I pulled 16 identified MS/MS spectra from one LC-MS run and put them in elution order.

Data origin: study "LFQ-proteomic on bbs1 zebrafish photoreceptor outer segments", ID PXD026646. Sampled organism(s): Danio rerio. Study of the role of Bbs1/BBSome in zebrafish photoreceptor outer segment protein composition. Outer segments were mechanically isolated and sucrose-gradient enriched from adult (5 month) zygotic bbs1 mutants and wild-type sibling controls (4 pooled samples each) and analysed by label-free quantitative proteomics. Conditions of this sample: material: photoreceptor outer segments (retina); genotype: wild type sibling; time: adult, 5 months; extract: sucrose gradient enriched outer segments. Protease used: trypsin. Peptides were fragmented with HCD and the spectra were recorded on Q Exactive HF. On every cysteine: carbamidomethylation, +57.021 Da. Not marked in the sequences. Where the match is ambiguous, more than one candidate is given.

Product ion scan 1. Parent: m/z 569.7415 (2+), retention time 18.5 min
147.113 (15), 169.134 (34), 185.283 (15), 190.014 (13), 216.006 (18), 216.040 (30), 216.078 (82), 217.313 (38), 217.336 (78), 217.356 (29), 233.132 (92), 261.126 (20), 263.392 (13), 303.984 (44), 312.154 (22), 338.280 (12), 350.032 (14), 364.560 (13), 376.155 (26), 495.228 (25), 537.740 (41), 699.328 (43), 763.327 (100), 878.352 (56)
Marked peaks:
147.113 y(1)+ +K
763.327 y(6)+
878.352 y(7)+ +D
261.126 b(2)+ +M(ox)I
376.155 b(3)+ +D
699.328 y(6)-CH4SO+
312.154 b(3)-CH4SO+
233.132 a(2)+
537.740 parent-CH4SO++
Best match: M(ox)IDPNM(ox)EEK
Posterior probability: 90%

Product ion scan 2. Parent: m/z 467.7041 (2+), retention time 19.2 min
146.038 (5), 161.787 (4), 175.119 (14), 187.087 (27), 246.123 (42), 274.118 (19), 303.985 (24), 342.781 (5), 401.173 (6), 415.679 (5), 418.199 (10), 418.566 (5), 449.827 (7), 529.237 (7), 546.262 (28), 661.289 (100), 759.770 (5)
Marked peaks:
175.119 y(1)+ +R
418.199 y(3)+ +NE
546.262 y(4)+ +Q
661.289 y(5)+ +D
274.118 b(2)+ +SW
529.237 y(4)-NH3+
415.679 y(6)-NH3++
246.123 a(2)+
Best match: SWDQNER
Posterior probability: 98%

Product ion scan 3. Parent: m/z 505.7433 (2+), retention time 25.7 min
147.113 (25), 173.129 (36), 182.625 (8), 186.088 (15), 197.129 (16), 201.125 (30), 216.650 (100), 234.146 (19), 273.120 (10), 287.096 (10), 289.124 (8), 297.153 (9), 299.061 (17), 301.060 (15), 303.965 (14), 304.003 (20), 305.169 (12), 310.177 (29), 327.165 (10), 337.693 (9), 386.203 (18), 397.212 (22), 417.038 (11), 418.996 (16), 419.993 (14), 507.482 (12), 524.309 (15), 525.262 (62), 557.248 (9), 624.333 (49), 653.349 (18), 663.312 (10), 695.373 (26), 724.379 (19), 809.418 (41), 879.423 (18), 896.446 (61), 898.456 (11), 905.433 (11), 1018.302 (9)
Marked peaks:
147.113 y(1)+ +K
310.177 y(2)+ +Y
524.309 y(4)+ +TI
653.349 y(5)+ +E
724.379 y(6)+ +A
287.096 b(3)+ +DGN
Best match: DGNAETIYK
Posterior probability: 90%

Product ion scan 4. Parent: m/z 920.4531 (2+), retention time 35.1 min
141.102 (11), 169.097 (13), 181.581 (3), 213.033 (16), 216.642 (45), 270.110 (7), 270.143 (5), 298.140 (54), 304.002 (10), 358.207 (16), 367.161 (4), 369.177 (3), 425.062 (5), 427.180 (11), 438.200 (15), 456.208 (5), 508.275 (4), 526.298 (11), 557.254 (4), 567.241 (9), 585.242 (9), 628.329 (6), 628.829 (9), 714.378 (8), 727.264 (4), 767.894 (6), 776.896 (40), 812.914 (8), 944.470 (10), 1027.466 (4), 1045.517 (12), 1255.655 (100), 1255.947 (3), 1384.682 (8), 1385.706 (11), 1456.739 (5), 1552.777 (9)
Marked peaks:
358.207 y(3)+ +PNK
526.298 y(5)+ +PA
714.378 y(7)+ +TS
944.470 y(9)+ +TE
1045.517 y(10)+ +T
1255.655 y(12)+ +PI
628.329 y(12)++
1384.682 y(13)+ +E
1552.777 y(15)+ +PA
776.896 y(15)++
456.208 b(5)+
767.894 y(15)-H2O++
270.110 b(3)-H2O+
367.161 b(4)-H2O+
438.200 b(5)-H2O+
567.241 b(6)-H2O+
141.102 internal AP-CO
169.097 internal AP
298.140 internal PAE
369.177 internal APAE
508.275 internal PAEPI
Best match: ESAPAEPITTETSPAPNK
Posterior probability: 90%

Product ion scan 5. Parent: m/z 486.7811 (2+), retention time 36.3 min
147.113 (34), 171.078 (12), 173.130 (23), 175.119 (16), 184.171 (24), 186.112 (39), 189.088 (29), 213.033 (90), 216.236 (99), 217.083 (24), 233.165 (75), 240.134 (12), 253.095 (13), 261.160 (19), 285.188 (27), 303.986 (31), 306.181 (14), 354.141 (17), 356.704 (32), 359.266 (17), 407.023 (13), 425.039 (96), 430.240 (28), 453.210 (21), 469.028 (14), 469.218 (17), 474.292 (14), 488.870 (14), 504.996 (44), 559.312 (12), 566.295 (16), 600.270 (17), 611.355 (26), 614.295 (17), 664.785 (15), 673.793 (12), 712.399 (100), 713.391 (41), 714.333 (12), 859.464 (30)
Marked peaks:
147.113 y(1)+ +K
359.266 y(3)+ +VI
474.292 y(4)+ +D
611.355 y(5)+ +H
306.181 y(5)++
712.399 y(6)+ +T
356.704 y(6)++
859.464 y(7)+ +F
430.240 y(7)++
261.160 b(2)+ +LF
614.295 b(5)+ +THD
233.165 a(2)+
354.141 internal THD
453.210 internal THDV
Best match: LFTHDVIK
Posterior probability: 99%

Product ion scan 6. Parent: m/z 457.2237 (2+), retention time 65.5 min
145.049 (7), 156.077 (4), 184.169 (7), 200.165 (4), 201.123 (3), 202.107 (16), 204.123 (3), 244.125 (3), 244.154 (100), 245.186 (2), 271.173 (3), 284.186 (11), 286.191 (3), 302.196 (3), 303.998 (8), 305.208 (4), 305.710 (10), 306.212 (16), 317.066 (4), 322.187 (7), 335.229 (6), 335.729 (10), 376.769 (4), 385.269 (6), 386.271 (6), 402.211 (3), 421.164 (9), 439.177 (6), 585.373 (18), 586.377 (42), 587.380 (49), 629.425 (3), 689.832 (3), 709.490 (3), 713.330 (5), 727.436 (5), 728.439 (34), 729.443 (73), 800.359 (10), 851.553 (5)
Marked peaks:
322.187 y(2)+ +FR
713.330 y(5)+ +FED
800.359 y(6)+ +S
201.123 b(2)+ +IS
Best match: ISFEDFR
Posterior probability: 90%

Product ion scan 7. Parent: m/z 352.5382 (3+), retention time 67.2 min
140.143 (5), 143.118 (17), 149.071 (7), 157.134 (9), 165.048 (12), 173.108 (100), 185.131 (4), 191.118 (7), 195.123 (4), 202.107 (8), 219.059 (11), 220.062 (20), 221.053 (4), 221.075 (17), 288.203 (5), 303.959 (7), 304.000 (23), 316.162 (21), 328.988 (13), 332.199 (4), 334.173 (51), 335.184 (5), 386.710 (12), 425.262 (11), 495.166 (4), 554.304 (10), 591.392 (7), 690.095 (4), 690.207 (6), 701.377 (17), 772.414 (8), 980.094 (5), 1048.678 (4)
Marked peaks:
288.203 y(2)+ +LR
425.262 y(3)+ +H
554.304 y(4)+ +E
701.377 y(5)+ +F
772.414 y(6)+ +A
386.710 y(6)++
143.118 a(2)+
Best match: GLLAFEHLR
Posterior probability: 99%

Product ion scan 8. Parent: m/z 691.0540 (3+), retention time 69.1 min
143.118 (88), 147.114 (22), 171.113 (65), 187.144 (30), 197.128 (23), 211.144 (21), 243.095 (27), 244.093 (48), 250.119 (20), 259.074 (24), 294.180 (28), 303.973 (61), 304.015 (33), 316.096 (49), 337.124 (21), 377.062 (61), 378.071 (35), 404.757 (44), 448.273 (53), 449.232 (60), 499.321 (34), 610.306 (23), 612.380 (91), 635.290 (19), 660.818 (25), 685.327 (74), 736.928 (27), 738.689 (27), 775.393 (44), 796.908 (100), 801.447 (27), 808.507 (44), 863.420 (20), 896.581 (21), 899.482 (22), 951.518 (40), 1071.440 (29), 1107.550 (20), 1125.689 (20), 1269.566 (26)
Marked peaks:
147.114 y(1)+ +K
499.321 y(5)+
896.581 y(9)+
1125.689 y(12)+ +ASA
736.928 y(15)++ +TM(ox)V
801.447 y(16)++ +E
171.113 b(2)+ +AV
143.118 a(2)+
Best match: AVEGLETM(ox)VASAGLVKPGVVK
Posterior probability: 90%

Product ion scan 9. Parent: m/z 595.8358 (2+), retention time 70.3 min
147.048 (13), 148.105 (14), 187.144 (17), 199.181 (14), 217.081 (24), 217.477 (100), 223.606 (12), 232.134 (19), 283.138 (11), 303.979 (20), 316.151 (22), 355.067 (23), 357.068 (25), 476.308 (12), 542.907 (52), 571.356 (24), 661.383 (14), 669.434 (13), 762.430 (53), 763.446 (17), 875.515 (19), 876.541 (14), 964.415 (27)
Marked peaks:
661.383 y(7)+
762.430 y(8)+ +T
875.515 y(9)+ +I
217.081 b(2)+ +TD
316.151 b(3)+ +V
Best match: TDVITSALSGVK
Posterior probability: 90%

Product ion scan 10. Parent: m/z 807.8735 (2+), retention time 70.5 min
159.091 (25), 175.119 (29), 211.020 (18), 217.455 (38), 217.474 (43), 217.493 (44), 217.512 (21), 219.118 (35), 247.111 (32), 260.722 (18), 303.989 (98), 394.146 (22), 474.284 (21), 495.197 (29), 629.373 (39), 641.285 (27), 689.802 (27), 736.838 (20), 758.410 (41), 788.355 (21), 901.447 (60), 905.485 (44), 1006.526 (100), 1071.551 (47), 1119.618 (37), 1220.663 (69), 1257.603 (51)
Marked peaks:
175.119 y(1)+ +R
641.285 y(5)+
788.355 y(6)+ +F
901.447 y(7)+ +L
1071.551 y(9)+ +GL
1257.603 y(11)+ +GE
Best match: GDGQGEGLLFTSYDR
Posterior probability: 90%

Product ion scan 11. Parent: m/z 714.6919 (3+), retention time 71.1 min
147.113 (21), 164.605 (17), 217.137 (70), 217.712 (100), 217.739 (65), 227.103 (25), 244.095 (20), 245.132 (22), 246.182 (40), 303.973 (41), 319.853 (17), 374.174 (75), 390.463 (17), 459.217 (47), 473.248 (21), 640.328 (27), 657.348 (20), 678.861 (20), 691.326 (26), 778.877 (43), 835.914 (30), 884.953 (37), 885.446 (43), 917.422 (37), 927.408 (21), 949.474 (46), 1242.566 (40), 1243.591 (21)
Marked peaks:
147.113 y(1)+ +K
246.182 y(2)+ +V
691.326 y(7)+
917.422 y(9)+ +PE
459.217 y(9)++
778.877 y(15)++
884.953 y(17)++ +VL
949.474 y(18)++ +E
245.132 b(2)+ +ML
374.174 b(3)+ +E
473.248 b(4)+ +V
217.137 a(2)+
227.103 internal PE
Best match: MLEVLGEKPDLPEGASDDVK
Posterior probability: 90%

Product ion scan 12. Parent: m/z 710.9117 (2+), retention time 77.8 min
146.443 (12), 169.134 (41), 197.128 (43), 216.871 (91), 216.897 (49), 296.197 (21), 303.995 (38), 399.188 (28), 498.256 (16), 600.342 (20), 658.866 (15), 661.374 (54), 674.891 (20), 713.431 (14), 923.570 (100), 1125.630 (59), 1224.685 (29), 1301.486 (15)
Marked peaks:
600.342 y(6)+
713.431 y(7)+ +L
923.570 y(9)+ +PL
1125.630 y(11)+ +SD
1224.685 y(12)+ +V
661.374 y(13)++ +P
197.128 b(2)+ +VP
296.197 b(3)+ +V
498.256 b(5)+ +SD
169.134 a(2)+
399.188 internal PVSD
Best match: VPVSDPLLLAGSPR
Posterior probability: 90%

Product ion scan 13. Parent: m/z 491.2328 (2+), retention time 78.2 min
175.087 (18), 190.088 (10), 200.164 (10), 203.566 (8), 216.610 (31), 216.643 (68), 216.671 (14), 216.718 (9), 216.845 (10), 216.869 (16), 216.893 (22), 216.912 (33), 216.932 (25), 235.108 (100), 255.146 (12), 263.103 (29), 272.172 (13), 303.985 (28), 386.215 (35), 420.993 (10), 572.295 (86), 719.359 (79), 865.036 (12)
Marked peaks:
272.172 y(2)+ +PR
386.215 y(3)+ +N
572.295 y(4)+ +W
719.359 y(5)+ +F
263.103 b(2)+ +DF
255.146 y(2)-NH3+
235.108 a(2)+
Best match: DFFWNPR
Posterior probability: 99%

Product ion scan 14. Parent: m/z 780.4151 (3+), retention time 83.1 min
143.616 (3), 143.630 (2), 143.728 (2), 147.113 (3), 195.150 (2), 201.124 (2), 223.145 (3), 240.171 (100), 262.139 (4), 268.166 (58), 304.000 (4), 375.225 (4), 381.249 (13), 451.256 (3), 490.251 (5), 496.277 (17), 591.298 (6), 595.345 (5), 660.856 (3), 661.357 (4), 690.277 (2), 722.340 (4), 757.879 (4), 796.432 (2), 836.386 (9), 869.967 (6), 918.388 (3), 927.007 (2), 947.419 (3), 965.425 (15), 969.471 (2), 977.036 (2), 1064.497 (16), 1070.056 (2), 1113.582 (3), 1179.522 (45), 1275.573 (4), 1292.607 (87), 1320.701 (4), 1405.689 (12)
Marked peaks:
1320.701 y(13)+
660.856 y(13)++
796.432 y(16)++ +VTA
869.967 y(17)++ +F
977.036 y(19)++ +TI
1070.056 y(21)++ +GE
1113.582 y(22)++ +S
201.124 b(2)+ +IS
661.357 y(13)++ isotope
Best match: ISGETIFVTAPHDATAGIIGVNR
Posterior probability: 90%

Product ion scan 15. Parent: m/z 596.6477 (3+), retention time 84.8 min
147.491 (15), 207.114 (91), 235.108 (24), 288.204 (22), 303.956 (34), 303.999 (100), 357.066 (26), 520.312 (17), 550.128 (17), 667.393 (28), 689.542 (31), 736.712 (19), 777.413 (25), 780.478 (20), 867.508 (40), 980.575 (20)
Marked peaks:
288.204 y(2)+ +LR
667.393 y(5)+ +LHE
780.478 y(6)+ +I
867.508 y(7)+ +S
777.413 y(14)++
235.108 b(2)+ +SF
207.114 a(2)+
Best match: SFTGATNELSILHELR
Posterior probability: 90%

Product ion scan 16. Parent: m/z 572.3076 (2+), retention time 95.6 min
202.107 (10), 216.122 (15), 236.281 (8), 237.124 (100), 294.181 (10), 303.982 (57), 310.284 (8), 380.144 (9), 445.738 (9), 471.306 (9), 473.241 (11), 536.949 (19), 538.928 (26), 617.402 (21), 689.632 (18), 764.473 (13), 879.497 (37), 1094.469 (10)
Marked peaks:
294.181 y(2)+ +FK
617.402 y(5)+ +PII
764.473 y(6)+ +F
879.497 y(7)+ +D
380.144 b(3)+ +TYD
237.124 a(2)+
473.241 internal DFPI
Best match: TYDFPIIFK
Posterior probability: 99%